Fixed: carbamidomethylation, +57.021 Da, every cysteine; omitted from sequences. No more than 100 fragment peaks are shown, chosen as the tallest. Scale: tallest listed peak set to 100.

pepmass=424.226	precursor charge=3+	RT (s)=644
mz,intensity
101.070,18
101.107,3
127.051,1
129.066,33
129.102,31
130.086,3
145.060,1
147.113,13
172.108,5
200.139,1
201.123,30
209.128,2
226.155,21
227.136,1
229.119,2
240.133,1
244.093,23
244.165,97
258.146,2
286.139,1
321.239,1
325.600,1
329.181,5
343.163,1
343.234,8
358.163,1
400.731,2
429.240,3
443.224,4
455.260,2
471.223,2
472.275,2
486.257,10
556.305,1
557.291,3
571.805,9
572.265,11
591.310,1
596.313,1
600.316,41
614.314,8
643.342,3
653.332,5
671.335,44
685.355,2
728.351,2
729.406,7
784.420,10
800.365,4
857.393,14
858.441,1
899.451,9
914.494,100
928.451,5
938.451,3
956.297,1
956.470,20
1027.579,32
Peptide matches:
1) AGDIGGAKEEVPK	very high, 99%
Modifications: none
Chemical formula: C54H91N15O20
Calculated mass: 1269.6565 Da
Cleavages seen: 10 of 12
Protein match: PEX19 protein (SMACR_05585, A0A8S8ZGQ8)
Position in protein: 6-18
Taxon: Sordaria macrospora
Order taken from the database: A7-E9
Fragment assignments: 147.113 [y1+]; 244.165 [y2+]; 343.234 [y3+]; 472.275 [y4+]; 400.731 [y7++]; 429.240 [y8++]; 914.494 [y9+]; 1027.579 [y10+]; 571.805 [y11++]; 600.316 [y12++]; 129.066 [b2+]; 244.093 [b3+]; 471.223 [b6+]; 129.102 [y1-H2O+]; 130.086 [y1-NH3+]; 226.155 [y2-H2O+]; 227.136 [y2-NH3+]; 591.310 [y12-H2O++]; 101.070 [a2+]; 443.224 [a6+]; 200.139 [int. AK]; 201.123 [int. DI-CO]; 229.119 [int. DI]; 240.133 [int. KE-H2O]; 258.146 [int. KE]; 286.139 [int. GDI]; 329.181 [int. AKE]; 343.163 [int. GDIG]; 358.163 [int. EEV]; 486.257 [int. KEEV]; 101.107 [imm. K]

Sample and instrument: The biological material was derived from Sordaria macrospora. Recorded for this sample: strain: R19027 (wild type); genotype: wild type; genome: PRJNA391581; material: mycelium; time: 7 days; medium: BMM liquid medium; method: trypsin digestion, pH 8. Enzymatic digestion was performed using trypsin.